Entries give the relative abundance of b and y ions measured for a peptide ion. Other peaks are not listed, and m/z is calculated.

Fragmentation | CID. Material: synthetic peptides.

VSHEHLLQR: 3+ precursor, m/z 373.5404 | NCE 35
152.092=1 "y(2) 2+"
175.119=26 "y(1)"
187.108=12 "b(2)"
208.634=36 "y(3) 2+"
227.108=13 "b(4) 2+"
265.176=18 "y(4) 2+"
295.638=20 "b(5) 2+"
303.178=18 "y(2)"
324.167=5 "b(3)"
333.706=8 "y(5) 2+"
352.180=44 "b(6) 2+"
398.227=11 "y(6) 2+"
408.722=8 "b(7) 2+"
416.262=28 "y(3)"
453.209=10 "b(4)"
466.757=80 "y(7) 2+"
472.751=8 "b(8) 2+"
510.273=100 "y(8) 2+"
529.346=7 "y(4)"
590.268=9 "b(5)"
666.405=5 "y(5)"
703.352=2 "b(6)"
795.447=3 "y(6)"
816.436=1 "b(7)"

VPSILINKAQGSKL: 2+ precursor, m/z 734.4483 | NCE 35
260.197=5 "y(2)"
284.160=4 "b(3)"
347.229=2 "y(3)"
366.224=1 "y(7) 2+"
397.245=7 "b(4)"
404.250=11 "y(4)"
423.246=1 "y(8) 2+"
433.279=1 "b(8) 2+"
479.788=1 "y(9) 2+"
510.329=12 "b(5)"
532.309=7 "y(5)"
536.330=4 "y(10) 2+"
561.338=1 "b(11) 2+"
592.872=9 "y(11) 2+"
603.346=21 "y(6)"
623.413=12 "b(6)"
636.388=20 "y(12) 2+"
668.901=65 "b(13) 2+"
684.914=100 "y(13) 2+"
737.456=2 "b(7)"
845.484=45 "y(8)"
865.551=9 "b(8)"
936.588=13 "b(9)"
958.568=53 "y(9)"
1064.646=24 "b(10)"
1071.652=43 "y(10)"
1121.668=7 "b(11)"
1184.736=6 "y(11)"
1208.700=15 "b(12)"
1271.768=15 "y(12)"
1336.795=1 "b(13)"
1368.821=1 "y(13)"

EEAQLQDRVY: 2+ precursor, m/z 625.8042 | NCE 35
182.081=9 "y(1)"
259.092=7 "b(2)"
281.150=20 "y(2)"
330.130=5 "b(3)"
397.214=2 "y(6) 2+"
437.251=26 "y(3)"
458.188=6 "b(4)"
461.243=10 "y(7) 2+"
485.733=30 "b(8) 2+"
496.762=28 "y(8) 2+"
535.267=100 "b(9) 2+"
552.278=73 "y(4)"
571.272=14 "b(5)"
680.336=77 "y(5)"
699.331=10 "b(6)"
793.420=62 "y(6)"
814.358=6 "b(7)"
921.479=11 "y(7)"
970.459=22 "b(8)"
992.516=20 "y(8)"
1069.527=9 "b(9)"
1121.559=1 "y(9)"

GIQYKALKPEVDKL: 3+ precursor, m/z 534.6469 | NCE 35
171.113=8 "b(2)"
188.116=1 "y(3) 2+"
260.197=10 "y(2)"
299.171=15 "b(3)"
331.187=1 "b(6) 2+"
350.697=100 "y(6) 2+"
375.224=4 "y(3)"
387.729=1 "b(7) 2+"
414.745=14 "y(7) 2+"
451.777=4 "b(8) 2+"
462.235=8 "b(4)"
471.287=3 "y(8) 2+"
474.292=11 "y(4)"
500.303=2 "b(9) 2+"
506.806=20 "y(9) 2+"
564.824=2 "b(10) 2+"
570.853=18 "y(10) 2+"
590.330=3 "b(5)"
603.335=6 "y(5)"
614.358=2 "b(11) 2+"
652.385=45 "y(11) 2+"
661.367=11 "b(6)"
671.872=55 "b(12) 2+"
700.388=83 "y(6)"
716.414=49 "y(12) 2+"
735.919=78 "b(13) 2+"
772.956=1 "y(13) 2+"
774.451=47 "b(7)"
828.483=5 "y(7)"
902.546=27 "b(8)"
941.567=2 "y(8)"
999.599=1 "b(9)"
1012.604=5 "y(9)"
1128.641=1 "b(10)"
1140.699=1 "y(10)"
1227.710=1 "b(11)"
1342.737=1 "b(12)"

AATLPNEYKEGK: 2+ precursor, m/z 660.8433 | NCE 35
204.134=2 "y(2)"
244.129=9 "b(3)"
333.177=1 "y(3)"
357.213=3 "b(4)"
434.214=1 "y(7) 2+"
454.266=1 "b(5)"
461.272=2 "y(4)"
482.740=22 "y(8) 2+"
494.759=1 "b(9) 2+"
539.282=12 "y(9) 2+"
559.280=1 "b(10) 2+"
568.309=1 "b(6)"
589.806=18 "y(10) 2+"
624.335=6 "y(5)"
625.325=6 "y(11) 2+"
697.352=1 "b(7)"
753.378=1 "y(6)"
860.415=1 "b(8)"
867.421=3 "y(7)"
964.473=100 "y(8)"
988.510=1 "b(9)"
1077.557=5 "y(9)"
1117.552=9 "b(10)"
1174.574=2 "b(11)"
1178.605=3 "y(10)"
1249.642=1 "y(11)"

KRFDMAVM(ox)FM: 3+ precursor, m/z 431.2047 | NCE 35
143.105=2 "b(2) 2+"
150.058=6 "y(1)"
274.153=19 "b(4) 2+"
285.203=4 "b(2)"
297.127=9 "y(2)"
339.673=8 "b(5) 2+"
375.192=7 "b(6) 2+"
424.726=49 "b(7) 2+"
444.162=17 "y(3)"
498.244=79 "b(8) 2+"
543.231=2 "y(4)"
547.299=2 "b(4)"
571.778=100 "b(9) 2+"
582.256=3 "y(9) 2+"
614.268=3 "y(5)"
678.339=2 "b(5)"
745.308=5 "y(6)"
749.376=3 "b(6)"
848.445=3 "b(7)"
995.480=11 "b(8)"

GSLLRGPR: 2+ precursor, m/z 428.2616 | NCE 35
145.061=4 "b(2)"
175.119=23 "y(1)"
243.151=5 "y(4) 2+"
258.145=20 "b(3)"
264.169=1 "b(5) 2+"
272.172=15 "y(2)"
299.693=11 "y(5) 2+"
329.193=100 "y(3)"
341.206=2 "b(7) 2+"
356.235=19 "y(6) 2+"
371.229=9 "b(4)"
399.751=9 "y(7) 2+"
485.294=10 "y(4)"
527.330=46 "b(5)"
584.352=15 "b(6)"
598.378=8 "y(5)"
681.404=20 "b(7)"
711.462=1 "y(6)"
798.494=1 "y(7)"

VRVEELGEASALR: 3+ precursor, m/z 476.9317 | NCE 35
175.119=11 "y(1)"
178.126=1 "b(3) 2+"
180.124=1 "y(3) 2+"
223.640=2 "y(4) 2+"
256.177=9 "b(2)"
259.158=10 "y(5) 2+"
288.203=20 "y(2)"
307.169=2 "b(5) 2+"
323.680=5 "y(6) 2+"
352.190=17 "y(7) 2+"
355.245=4 "b(3)"
359.240=27 "y(3)"
363.711=22 "b(6) 2+"
392.222=28 "b(7) 2+"
408.732=5 "y(8) 2+"
446.272=74 "y(4)"
456.743=100 "b(8) 2+"
484.288=7 "b(4)"
492.261=76 "b(9) 2+"
517.309=57 "y(5)"
535.777=40 "b(10) 2+"
537.775=1 "y(10) 2+"
571.296=20 "b(11) 2+"
587.309=4 "y(11) 2+"
613.330=21 "b(5)"
627.838=9 "b(12) 2+"
646.352=13 "y(6)"
665.360=1 "y(12) 2+"
703.373=16 "y(7)"
726.414=33 "b(6)"
783.436=10 "b(7)"
816.457=1 "y(8)"
912.479=10 "b(8)"
983.516=1 "b(9)"
1070.548=1 "b(10)"

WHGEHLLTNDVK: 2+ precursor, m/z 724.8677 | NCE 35
246.181=17 "y(2)"
324.146=46 "b(2)"
345.195=1 "y(6) 2+"
361.208=4 "y(3)"
381.167=5 "b(3)"
437.222=1 "b(7) 2+"
470.267=2 "y(8) 2+"
475.251=10 "y(4)"
510.210=12 "b(4)"
563.299=13 "y(10) 2+"
576.299=18 "y(5)"
602.281=26 "b(10) 2+"
631.828=57 "y(11) 2+"
647.268=7 "b(5)"
651.815=30 "b(11) 2+"
689.383=36 "y(6)"
760.353=16 "b(6)"
802.467=12 "y(7)"
873.437=15 "b(7)"
939.526=24 "y(8)"
974.484=8 "b(8)"
1068.568=7 "y(9)"
1088.527=5 "b(9)"
1125.590=100 "y(10)"
1203.554=58 "b(10)"
1262.649=1 "y(11)"
1302.623=14 "b(11)"

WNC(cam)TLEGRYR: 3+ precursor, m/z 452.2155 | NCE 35
169.595=1 "y(2) 2+"
175.119=2 "y(1)"
247.645=1 "y(3) 2+"
276.156=60 "y(4) 2+"
301.130=7 "b(2)"
338.182=4 "y(2)"
340.677=21 "y(5) 2+"
397.219=16 "y(6) 2+"
447.743=19 "y(7) 2+"
461.160=1 "b(3)"
494.283=1 "y(3)"
509.232=1 "b(8) 2+"
527.759=100 "y(8) 2+"
551.305=2 "y(4)"
562.208=1 "b(4)"
584.780=95 "y(9) 2+"
590.764=3 "b(9) 2+"
675.292=1 "b(5)"
680.347=1 "y(5)"
793.432=1 "y(6)"
804.334=1 "b(6)"
861.356=1 "b(7)"
894.479=1 "y(7)"

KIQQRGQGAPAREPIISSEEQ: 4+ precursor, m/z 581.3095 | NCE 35
242.186=3 "b(2)"
276.119=10 "y(2)"
280.500=1 "b(7) 3+"
299.507=1 "b(8) 3+"
323.186=1 "b(9) 3+"
356.217=1 "b(6) 2+"
370.245=3 "b(3)"
379.216=1 "b(11) 3+"
405.162=3 "y(3)"
431.250=3 "b(12) 3+"
448.757=1 "b(8) 2+"
474.264=5 "b(13) 3+"
484.275=3 "b(9) 2+"
492.194=5 "y(4)"
498.303=1 "b(4)"
506.615=2 "b(14) 3+"
544.309=100 "b(15) 3+"
568.320=41 "b(11) 2+"
582.004=1 "b(16) 3+"
594.299=1 "y(10) 2+"
608.978=1 "y(17) 3+"
611.015=76 "b(17) 3+"
640.025=52 "b(18) 3+"
646.371=1 "b(12) 2+"
651.664=1 "y(18) 3+"
654.405=1 "b(5)"
692.310=8 "y(6)"
694.351=2 "y(19) 3+"
710.892=2 "b(13) 2+"
711.426=2 "b(6)"
732.045=7 "y(20) 3+"
742.373=1 "y(14) 2+"
759.418=1 "b(14) 2+"
805.394=1 "y(7)"
806.402=1 "y(15) 2+"
815.960=33 "b(15) 2+"
839.485=1 "b(7)"
872.502=1 "b(16) 2+"
896.506=1 "b(8)"
902.447=1 "y(8)"
916.018=1 "b(17) 2+"
967.543=1 "b(9)"

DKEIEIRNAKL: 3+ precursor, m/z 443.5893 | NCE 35
132.102=5 "y(1)"
166.121=1 "y(3) 2+"
223.142=1 "y(4) 2+"
244.129=8 "b(2)"
260.197=2 "y(2)"
301.193=7 "y(5) 2+"
308.153=1 "b(5) 2+"
331.234=1 "y(3)"
357.735=100 "y(6) 2+"
364.695=1 "b(6) 2+"
373.172=10 "b(3)"
422.256=12 "y(7) 2+"
478.798=29 "y(8) 2+"
486.256=10 "b(4)"
535.285=19 "b(9) 2+"
543.319=71 "y(9) 2+"
599.333=76 "b(10) 2+"
601.378=4 "y(5)"
607.367=3 "y(10) 2+"
615.298=28 "b(5)"
714.462=3 "y(6)"
728.383=1 "b(6)"
843.505=4 "y(7)"
884.484=1 "b(7)"
956.589=2 "y(8)"
998.527=1 "b(8)"
1069.564=1 "b(9)"